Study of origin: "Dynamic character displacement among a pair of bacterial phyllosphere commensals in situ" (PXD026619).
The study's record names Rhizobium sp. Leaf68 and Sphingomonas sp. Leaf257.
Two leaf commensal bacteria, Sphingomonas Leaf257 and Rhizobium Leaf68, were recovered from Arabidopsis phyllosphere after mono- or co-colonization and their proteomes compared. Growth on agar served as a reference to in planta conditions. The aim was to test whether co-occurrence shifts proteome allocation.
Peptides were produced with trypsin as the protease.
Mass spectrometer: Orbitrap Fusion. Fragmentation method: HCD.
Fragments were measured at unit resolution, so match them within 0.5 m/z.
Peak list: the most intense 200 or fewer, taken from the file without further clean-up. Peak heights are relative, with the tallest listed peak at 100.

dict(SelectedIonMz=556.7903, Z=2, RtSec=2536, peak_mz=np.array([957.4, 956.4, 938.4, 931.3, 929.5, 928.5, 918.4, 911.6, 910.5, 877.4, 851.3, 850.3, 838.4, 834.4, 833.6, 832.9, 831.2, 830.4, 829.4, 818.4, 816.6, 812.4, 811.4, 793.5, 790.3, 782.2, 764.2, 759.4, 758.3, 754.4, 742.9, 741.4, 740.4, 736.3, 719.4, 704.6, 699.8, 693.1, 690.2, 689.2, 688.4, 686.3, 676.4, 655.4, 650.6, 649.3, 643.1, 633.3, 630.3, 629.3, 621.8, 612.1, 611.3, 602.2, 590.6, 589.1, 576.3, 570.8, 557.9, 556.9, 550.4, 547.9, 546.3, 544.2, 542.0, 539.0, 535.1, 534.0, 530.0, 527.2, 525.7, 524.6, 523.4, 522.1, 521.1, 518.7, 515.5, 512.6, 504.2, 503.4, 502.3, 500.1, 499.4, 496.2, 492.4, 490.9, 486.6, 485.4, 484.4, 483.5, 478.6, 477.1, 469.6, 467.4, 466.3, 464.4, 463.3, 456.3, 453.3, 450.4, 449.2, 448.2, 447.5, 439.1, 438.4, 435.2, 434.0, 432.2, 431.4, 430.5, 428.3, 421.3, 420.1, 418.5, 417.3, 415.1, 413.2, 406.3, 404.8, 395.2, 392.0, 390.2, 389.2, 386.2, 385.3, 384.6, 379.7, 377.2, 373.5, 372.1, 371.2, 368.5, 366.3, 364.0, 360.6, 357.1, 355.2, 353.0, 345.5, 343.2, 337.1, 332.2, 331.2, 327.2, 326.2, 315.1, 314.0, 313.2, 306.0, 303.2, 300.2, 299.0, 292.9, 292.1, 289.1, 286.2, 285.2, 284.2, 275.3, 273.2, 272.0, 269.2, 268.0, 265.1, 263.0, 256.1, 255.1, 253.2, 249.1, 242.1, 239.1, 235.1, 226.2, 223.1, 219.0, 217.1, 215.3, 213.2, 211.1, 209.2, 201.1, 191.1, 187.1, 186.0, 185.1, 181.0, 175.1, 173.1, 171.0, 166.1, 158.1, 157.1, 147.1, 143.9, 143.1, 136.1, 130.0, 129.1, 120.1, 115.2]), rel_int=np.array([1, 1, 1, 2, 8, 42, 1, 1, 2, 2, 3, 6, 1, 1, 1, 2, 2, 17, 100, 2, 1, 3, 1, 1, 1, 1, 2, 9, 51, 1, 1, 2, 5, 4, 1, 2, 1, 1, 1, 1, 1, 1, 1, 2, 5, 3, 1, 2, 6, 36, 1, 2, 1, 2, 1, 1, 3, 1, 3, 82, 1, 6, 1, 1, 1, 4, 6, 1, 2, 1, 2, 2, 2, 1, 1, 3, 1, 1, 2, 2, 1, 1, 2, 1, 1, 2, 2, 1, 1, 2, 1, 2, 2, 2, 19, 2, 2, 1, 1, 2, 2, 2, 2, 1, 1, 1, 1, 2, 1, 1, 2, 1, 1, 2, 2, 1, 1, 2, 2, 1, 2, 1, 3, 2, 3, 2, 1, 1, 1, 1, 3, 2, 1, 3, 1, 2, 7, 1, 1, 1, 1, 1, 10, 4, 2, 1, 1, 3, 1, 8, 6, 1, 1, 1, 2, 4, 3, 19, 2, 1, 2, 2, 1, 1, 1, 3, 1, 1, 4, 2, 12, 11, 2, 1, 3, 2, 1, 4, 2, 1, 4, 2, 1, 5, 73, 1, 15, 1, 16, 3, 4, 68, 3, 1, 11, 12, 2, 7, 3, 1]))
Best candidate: ALVAEYYQR
Probability: 99%
Modifications: none
Precursor error: -0.1 ppm
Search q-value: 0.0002
Ion assignments: [(175.1, "y1"), (303.2, "y2"), (466.3, "y3"), (629.3, "y4"), (758.3, "y5"), (829.4, "y6"), (928.5, "y7"), (185.1, "b2"), (284.2, "b3"), (355.2, "b4"), (286.2, "y2-NH3"), (448.2, "y3-H2O"), (740.4, "y5-H2O"), (812.4, "y6-NH3"), (256.1, "a3"), (157.1, "a2 or y1-H2O"), (136.1, "Y immonium"), (467.4, "y3 isotope"), (630.3, "y4 isotope"), (759.4, "y5 isotope"), (830.4, "y6 isotope"), (929.5, "y7 isotope")]